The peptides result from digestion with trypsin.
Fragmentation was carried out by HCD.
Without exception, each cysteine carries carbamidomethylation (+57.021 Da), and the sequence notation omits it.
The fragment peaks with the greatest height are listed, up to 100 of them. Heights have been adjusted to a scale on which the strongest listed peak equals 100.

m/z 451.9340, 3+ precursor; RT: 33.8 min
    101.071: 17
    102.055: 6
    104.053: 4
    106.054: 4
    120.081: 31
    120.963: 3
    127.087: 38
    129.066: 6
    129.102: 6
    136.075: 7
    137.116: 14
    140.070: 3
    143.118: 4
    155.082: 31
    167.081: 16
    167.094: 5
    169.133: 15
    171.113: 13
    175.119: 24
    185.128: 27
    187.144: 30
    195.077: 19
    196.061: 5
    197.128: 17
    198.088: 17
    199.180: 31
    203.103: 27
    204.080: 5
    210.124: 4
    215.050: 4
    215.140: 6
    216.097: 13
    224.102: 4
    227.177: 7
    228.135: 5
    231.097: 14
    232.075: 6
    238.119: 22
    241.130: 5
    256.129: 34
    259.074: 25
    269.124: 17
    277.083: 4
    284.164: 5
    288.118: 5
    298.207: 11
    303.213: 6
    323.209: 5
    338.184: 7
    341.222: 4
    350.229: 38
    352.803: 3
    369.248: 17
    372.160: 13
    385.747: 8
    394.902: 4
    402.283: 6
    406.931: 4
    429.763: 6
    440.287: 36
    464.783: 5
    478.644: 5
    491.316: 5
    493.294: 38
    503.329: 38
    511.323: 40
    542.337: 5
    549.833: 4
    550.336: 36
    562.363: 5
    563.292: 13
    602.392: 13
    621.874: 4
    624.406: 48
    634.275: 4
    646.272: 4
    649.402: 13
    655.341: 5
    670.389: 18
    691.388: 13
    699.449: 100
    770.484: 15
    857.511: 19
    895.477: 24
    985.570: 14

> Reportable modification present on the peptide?
Negative.

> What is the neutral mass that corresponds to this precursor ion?
It comes to 1352.780 Da, via (m/z − 1.00728) × 3.

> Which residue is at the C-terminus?
R, arginine.

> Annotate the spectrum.
175.119: y1+
303.213: y2+
402.283: y3+
503.329: y4+
602.392: y5+
699.449: y6+
350.229: y6++
770.484: y7+
385.747: y7++
857.511: y8+
464.783: y9++
985.570: y10+
493.294: y10++
549.833: y11++
155.082: b2+
256.129: b3+
655.341: b8+
341.222: y6-H2O++
238.119: b3-H2O+
127.087: a2+
228.135: a3+
198.088: internal GAS-H2O
216.097: internal GAS

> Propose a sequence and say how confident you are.
GPTLGASAPVTVKR
Estimated probability: 0.99